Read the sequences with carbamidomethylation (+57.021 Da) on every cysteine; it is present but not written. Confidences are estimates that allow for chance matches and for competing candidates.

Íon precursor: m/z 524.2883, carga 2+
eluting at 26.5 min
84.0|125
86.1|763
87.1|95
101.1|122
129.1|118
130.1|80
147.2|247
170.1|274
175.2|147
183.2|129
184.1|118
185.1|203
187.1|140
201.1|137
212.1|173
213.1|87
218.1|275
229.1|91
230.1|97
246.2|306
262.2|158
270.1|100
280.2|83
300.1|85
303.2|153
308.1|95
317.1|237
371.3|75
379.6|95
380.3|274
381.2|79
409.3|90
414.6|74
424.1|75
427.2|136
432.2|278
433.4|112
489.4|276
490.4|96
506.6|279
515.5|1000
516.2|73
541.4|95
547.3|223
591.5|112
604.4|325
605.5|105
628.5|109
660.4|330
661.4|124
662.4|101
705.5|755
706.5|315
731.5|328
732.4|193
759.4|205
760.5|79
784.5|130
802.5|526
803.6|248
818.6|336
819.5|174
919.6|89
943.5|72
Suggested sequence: QTITDSVGVK, 0.99
PTMs: none
Elemental formula: C44H78N12O17
Explained intensity: 51%
Bond coverage: 8 of 9
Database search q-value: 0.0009
Residues whose order the peaks leave open: S6-V7
Fragment matches: {"y1": 147.2, "y2": 246.2, "y3": 303.2, "y5": 489.4, "y6": 604.4, "y7": 705.5, "y8": 818.6, "y9": 919.6, "b2": 230.1, "b8": 802.5, "y1-H2O": 129.1, "b2-H2O": 212.1, "b5-H2O": 541.4, "b8-H2O": 784.5, "a1": 101.1, "p-H2O^2": 515.5, "immonium L/I": 86.1, "y5 isotope": 490.4, "y6 isotope": 605.5, "y7 isotope": 706.5, "b8 isotope": 803.6, "y8 isotope": 819.5}

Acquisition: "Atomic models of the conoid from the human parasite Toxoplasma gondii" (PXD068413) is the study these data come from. The sample under study is from Toxoplasma gondii. Digestion of the proteins employed trypsin. The spectra were recorded on Orbitrap Eclipse. The fragment scans are low resolution (about ±0.5 m/z).